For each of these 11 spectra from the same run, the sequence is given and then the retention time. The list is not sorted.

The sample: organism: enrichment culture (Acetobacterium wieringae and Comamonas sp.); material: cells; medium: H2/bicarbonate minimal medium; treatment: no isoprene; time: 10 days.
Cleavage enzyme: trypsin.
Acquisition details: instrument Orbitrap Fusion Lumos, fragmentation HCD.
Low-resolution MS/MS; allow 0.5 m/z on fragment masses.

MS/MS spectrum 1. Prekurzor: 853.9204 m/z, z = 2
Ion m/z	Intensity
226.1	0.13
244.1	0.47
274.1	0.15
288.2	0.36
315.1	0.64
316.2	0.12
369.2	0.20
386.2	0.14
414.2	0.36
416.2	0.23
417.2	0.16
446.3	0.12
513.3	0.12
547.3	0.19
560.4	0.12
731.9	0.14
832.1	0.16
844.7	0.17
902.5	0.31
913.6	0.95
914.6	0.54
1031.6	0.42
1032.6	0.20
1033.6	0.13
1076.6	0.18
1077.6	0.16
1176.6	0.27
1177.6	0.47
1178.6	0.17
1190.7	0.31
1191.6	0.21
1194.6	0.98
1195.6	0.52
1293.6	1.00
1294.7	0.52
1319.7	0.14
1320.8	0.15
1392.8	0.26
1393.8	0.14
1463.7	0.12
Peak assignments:
288.2: y2
547.3: y5
902.5: y8
1031.6: y9
1194.6: y10
1293.6: y11
1392.8: y12
1463.7: y13
244.1: b3
315.1: b4
414.2: b5
513.3: b6
1176.6: y10-H2O
1177.6: y10-NH3
226.1: b3-H2O
386.2: a5 or y3-NH3
844.7: p-H2O++
1032.6: y9 isotope
1178.6: y10-NH3 isotope
1195.6: y10 isotope
1294.7: y11 isotope
1393.8: y12 isotope
Peptide call: DGAAVVYENQISGDLR
Certainty: 99%
Elution time: 33.4 minutes

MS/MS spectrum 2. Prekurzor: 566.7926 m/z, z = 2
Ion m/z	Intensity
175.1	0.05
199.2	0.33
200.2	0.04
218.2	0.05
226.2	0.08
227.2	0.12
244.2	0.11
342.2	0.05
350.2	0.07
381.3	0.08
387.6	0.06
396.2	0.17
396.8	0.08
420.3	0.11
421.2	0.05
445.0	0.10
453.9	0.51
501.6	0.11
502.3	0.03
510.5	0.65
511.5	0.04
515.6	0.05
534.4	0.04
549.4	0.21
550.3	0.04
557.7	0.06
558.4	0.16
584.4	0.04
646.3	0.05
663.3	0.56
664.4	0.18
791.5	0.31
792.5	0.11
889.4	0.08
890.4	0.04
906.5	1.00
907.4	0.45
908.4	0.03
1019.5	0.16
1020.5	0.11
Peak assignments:
175.1: y1
420.3: y3
549.4: y4
663.3: y5
791.5: y6
396.2: y6++
906.5: y7
453.9: y7++
1019.5: y8
510.5: y8++
227.2: b2
342.2: b3
584.4: b5
646.3: y5-NH3
889.4: y7-NH3
445.0: y7-H2O++
501.6: y8-H2O++
199.2: a2
550.3: y4 isotope
664.4: y5 isotope
792.5: y6 isotope
890.4: y7-NH3 isotope
907.4: y7 isotope
1020.5: y8 isotope
Peptide call: ILDKNEMNR
Certainty: 99%
Elution time: 23.0 minutes

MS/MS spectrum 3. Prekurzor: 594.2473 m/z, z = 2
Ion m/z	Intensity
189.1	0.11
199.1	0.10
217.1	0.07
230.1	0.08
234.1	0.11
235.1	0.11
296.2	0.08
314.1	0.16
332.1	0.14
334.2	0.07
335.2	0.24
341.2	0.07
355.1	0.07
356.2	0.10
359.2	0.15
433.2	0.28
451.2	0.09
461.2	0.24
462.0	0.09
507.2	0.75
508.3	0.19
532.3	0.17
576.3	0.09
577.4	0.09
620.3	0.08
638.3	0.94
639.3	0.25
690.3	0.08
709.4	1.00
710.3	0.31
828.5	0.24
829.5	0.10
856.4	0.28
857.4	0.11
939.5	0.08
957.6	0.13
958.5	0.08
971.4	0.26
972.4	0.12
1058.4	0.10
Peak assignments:
234.1: y2
335.2: y3
507.2: y5
638.3: y6
709.4: y7
355.1: y7++
856.4: y8
971.4: y9
1058.4: y10
332.1: b3
433.2: y4-NH3
620.3: y6-H2O
199.1: b2-H2O
314.1: b3-H2O
461.2: b4-H2O
532.3: b5-H2O
189.1: a2
451.2: a4
462.0: b4-H2O isotope
508.3: y5 isotope
639.3: y6 isotope
710.3: y7 isotope
857.4: y8 isotope
972.4: y9 isotope
Peptide call: ESDFAMGDTSK
Certainty: 99%
Elution time: 26.5 minutes

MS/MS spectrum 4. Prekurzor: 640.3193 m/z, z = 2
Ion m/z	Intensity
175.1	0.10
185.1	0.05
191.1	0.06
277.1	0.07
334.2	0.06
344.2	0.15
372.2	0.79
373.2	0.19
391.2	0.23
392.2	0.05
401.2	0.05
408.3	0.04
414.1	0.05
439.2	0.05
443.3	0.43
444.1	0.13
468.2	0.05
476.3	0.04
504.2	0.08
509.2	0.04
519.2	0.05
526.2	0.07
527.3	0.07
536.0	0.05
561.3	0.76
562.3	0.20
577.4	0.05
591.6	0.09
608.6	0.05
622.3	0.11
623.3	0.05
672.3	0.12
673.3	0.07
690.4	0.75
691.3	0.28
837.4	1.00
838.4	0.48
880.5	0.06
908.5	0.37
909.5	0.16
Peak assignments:
175.1: y1
391.2: y3
504.2: y4
561.3: y5
690.4: y6
837.4: y7
908.5: y8
372.2: b3
443.3: b4
672.3: y6-H2O
344.2: a3
392.2: y3 isotope
444.1: b4 isotope
562.3: y5 isotope
691.3: y6 isotope
838.4: y7 isotope
909.5: y8 isotope
Peptide call: [-17.0265]-QFLAFEGLSER
Certainty: 99%
Elution time: 43.4 minutes

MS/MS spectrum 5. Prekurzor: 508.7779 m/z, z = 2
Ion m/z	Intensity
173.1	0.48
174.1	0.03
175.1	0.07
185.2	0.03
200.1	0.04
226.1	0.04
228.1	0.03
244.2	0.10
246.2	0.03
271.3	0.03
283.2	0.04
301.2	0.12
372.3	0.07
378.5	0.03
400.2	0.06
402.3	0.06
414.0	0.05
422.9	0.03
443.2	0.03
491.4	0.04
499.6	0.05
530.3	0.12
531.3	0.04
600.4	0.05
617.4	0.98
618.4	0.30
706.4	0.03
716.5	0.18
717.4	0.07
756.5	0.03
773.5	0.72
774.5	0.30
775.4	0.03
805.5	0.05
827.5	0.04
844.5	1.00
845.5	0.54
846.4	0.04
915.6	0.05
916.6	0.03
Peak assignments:
175.1: y1
402.3: y3
530.3: y4
617.4: y5
716.5: y6
773.5: y7
844.5: y8
422.9: y8++
915.6: y9
173.1: b2
244.2: b3
301.2: b4
400.2: b5
271.3: y2-NH3
600.4: y5-NH3
756.5: y7-NH3
827.5: y8-NH3
226.1: b3-H2O
283.2: b4-H2O
372.3: a5
531.3: y4 isotope
618.4: y5 isotope
717.4: y6 isotope
774.5: y7 isotope
845.5: y8 isotope
916.6: y9 isotope
Peptide call: TAAGVSQNLR
Certainty: 99%
Elution time: 23.9 minutes

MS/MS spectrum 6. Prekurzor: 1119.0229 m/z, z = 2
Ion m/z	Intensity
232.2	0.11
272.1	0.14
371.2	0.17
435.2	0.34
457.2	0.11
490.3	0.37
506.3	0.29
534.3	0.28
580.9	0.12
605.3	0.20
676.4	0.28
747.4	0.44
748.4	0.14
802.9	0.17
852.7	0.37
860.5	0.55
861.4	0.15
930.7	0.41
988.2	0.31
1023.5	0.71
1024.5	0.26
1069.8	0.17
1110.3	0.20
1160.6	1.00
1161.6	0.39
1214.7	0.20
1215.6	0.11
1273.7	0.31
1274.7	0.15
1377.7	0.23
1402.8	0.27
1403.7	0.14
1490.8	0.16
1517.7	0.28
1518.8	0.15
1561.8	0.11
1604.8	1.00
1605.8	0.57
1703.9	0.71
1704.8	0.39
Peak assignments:
232.2: y2
490.3: y4
605.3: y5
676.4: y6
747.4: y7
860.5: y8
1023.5: y9
1160.6: y10
580.9: y10++
1273.7: y11
1402.8: y12
1517.7: y13
1604.8: y14
802.9: y14++
1703.9: y15
852.7: y15++
930.7: y17++
988.2: y18++
1069.8: y19++
435.2: b4
534.3: b5
1214.7: b11
1377.7: b12
1490.8: b13
1561.8: b14
506.3: a5
1110.3: p-H2O++
748.4: y7 isotope
861.4: y8 isotope
1024.5: y9 isotope
1161.6: y10 isotope
1215.6: b11 isotope
1274.7: y11 isotope
1403.7: y12 isotope
1518.8: y13 isotope
1605.8: y14 isotope
1704.8: y15 isotope
Peptide call: VYDGVVSDEIHYLAADEEGR
Certainty: 99%
Elution time: 36.0 minutes

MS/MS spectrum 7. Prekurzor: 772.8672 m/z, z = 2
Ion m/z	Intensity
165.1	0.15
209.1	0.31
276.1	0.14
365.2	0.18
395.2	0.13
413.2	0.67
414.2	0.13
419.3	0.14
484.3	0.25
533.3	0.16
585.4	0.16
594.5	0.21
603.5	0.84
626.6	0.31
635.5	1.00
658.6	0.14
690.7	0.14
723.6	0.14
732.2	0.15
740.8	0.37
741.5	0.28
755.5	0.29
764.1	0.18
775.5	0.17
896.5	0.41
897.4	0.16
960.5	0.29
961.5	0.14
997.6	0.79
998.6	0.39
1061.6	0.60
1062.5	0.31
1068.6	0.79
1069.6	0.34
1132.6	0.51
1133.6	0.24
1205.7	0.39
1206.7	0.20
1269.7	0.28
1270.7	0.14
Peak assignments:
419.3: y3
533.3: y4
775.5: y6
960.5: y8
1061.6: y9
1132.6: y10
1269.7: y11
635.5: y11++
276.1: b2
413.2: b3
484.3: b4
585.4: b5
395.2: b3-H2O
1205.7: b11-H2O
764.1: p-H2O++
414.2: b3 isotope
961.5: y8 isotope
1062.5: y9 isotope
1133.6: y10 isotope
1206.7: b11-H2O isotope
1270.7: y11 isotope
Peptide call: FQHATGQLENPM[+15.9949]R
Certainty: 99%
Elution time: 24.2 minutes

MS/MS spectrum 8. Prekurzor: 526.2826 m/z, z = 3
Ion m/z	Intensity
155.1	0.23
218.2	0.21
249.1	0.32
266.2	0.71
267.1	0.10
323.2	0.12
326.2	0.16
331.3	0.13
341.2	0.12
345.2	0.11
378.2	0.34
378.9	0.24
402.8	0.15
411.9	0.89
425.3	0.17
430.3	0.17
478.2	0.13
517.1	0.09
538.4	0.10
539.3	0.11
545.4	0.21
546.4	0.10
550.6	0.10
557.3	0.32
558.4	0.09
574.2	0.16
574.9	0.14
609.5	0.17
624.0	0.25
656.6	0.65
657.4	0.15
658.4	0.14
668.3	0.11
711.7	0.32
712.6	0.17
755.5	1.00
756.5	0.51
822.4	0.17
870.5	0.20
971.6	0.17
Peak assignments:
218.2: y2
331.3: y3
430.3: y4
545.4: y5
658.4: y6
755.5: y7
378.2: y7++
870.5: y8
971.6: y9
550.6: y10++
656.6: y12++
266.2: b2
478.2: b4
822.4: b7
411.9: b7++
517.1: b9++
574.2: b10++
624.0: b11++
402.8: b7-H2O++
546.4: y5 isotope
756.5: y7 isotope
Peptide call: HQPDKTDPIDVLAK
Certainty: 99%
Elution time: 29.4 minutes

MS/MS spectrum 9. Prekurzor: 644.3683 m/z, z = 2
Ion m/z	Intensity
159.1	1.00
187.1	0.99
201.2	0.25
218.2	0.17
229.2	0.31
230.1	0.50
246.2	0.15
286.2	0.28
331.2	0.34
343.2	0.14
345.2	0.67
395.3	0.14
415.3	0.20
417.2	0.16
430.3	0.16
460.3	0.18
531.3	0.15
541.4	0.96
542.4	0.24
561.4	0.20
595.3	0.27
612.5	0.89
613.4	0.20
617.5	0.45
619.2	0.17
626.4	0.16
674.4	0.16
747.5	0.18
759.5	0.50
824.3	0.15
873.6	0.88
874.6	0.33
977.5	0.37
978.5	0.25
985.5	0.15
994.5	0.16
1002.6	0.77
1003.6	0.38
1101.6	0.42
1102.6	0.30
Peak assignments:
218.2: y2
331.2: y3
541.4: y5
612.5: y6
759.5: y7
873.6: y8
1002.6: y9
1101.6: y10
187.1: b2
286.2: b3
415.3: b4
747.5: b7
201.2: y2-NH3
985.5: y9-NH3
159.1: a2
542.4: y5 isotope
613.4: y6 isotope
874.6: y8 isotope
1003.6: y9 isotope
1102.6: y10 isotope
Peptide call: SVVENFAPILAK
Certainty: 99%
Elution time: 37.0 minutes

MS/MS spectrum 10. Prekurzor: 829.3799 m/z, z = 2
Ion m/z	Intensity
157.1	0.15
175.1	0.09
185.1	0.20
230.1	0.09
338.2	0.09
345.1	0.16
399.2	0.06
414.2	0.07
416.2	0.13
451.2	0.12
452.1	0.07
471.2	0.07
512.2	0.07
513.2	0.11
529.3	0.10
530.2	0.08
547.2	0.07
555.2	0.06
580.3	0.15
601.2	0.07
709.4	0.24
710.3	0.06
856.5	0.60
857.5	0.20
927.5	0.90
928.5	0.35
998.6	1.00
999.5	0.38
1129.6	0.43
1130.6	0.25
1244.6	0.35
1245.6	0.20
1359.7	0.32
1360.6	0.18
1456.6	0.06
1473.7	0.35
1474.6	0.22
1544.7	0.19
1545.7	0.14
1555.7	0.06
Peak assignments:
175.1: y1
338.2: y2
451.2: y3
580.3: y4
709.4: y5
856.5: y6
927.5: y7
998.6: y8
1129.6: y9
1244.6: y10
1359.7: y11
1473.7: y12
1544.7: y13
185.1: b2
414.2: b4
529.3: b5
1456.6: y12-NH3
512.2: b5-NH3
157.1: a2 or y1-H2O
710.3: y5 isotope
857.5: y6 isotope
928.5: y7 isotope
999.5: y8 isotope
1130.6: y9 isotope
1245.6: y10 isotope
1360.6: y11 isotope
1474.6: y12 isotope
1545.7: y13 isotope
Peptide call: IANDDMAAFEELYR
Certainty: 99%
Elution time: 37.6 minutes

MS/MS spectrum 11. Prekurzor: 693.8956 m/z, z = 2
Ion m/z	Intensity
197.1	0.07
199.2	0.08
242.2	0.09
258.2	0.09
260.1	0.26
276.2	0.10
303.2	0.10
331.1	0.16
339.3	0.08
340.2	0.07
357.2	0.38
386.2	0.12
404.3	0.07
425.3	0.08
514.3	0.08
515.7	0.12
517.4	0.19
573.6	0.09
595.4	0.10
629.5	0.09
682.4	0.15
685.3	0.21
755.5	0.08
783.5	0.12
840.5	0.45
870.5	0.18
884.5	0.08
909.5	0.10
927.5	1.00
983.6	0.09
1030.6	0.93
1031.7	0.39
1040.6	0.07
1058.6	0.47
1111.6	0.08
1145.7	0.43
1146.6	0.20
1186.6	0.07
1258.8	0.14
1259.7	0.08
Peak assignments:
276.2: y2
404.3: y3
517.4: y4
1030.6: y9
1145.7: y10
573.6: y10++
1258.8: y11
242.2: b2
357.2: b3
755.5: b7
870.5: b8
983.6: b9
1111.6: b10
258.2: y2-H2O
386.2: y3-H2O
339.3: b3-H2O
685.3: p-H2O++
1031.7: y9 isotope
1146.6: y10 isotope
1259.7: y11 isotope
Peptide call: KIDPSTLDLKEK
Certainty: 99%
Elution time: 27.5 minutes